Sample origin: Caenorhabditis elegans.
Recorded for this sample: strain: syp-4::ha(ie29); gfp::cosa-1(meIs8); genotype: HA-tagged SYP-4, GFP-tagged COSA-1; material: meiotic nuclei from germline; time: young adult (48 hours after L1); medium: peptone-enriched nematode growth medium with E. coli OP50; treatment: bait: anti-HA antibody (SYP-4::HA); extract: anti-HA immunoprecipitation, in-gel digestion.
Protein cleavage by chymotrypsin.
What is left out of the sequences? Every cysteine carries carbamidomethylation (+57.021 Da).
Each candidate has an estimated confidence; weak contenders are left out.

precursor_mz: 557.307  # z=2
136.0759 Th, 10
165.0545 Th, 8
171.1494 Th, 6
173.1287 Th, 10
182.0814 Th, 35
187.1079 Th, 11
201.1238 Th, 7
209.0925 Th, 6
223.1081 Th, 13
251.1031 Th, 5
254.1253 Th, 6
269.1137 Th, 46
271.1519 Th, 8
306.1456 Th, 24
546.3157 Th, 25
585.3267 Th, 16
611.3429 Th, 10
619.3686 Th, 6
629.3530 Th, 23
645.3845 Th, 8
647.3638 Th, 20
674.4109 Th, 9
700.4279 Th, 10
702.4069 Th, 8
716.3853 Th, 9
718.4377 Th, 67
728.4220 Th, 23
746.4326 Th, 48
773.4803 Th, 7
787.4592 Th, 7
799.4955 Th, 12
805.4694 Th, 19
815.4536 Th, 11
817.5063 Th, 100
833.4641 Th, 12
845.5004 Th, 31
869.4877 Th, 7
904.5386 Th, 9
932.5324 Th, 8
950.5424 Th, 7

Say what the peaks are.
182.0814: y1+
269.1137: y2+
271.1519: b2+
546.3157: b4+
647.3638: b5+
746.4326: b6+
845.5004: b7+
932.5324: b8+
251.1031: y2-H2O+
254.1253: b2-NH3+
629.3530: b5-H2O+
728.4220: b6-H2O+
619.3686: a5+
718.4377: a6+
817.5063: a7+
904.5386: a8+
173.1287: TV-CO internal
187.1079: VS internal
201.1238: TV internal
136.0759: imm(Y)

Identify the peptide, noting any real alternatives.
NRFKTVVSY - 0.99

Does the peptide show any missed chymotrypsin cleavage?
Missed cleavages: 1; C-terminal to F3.

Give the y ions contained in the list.
y1 and y2.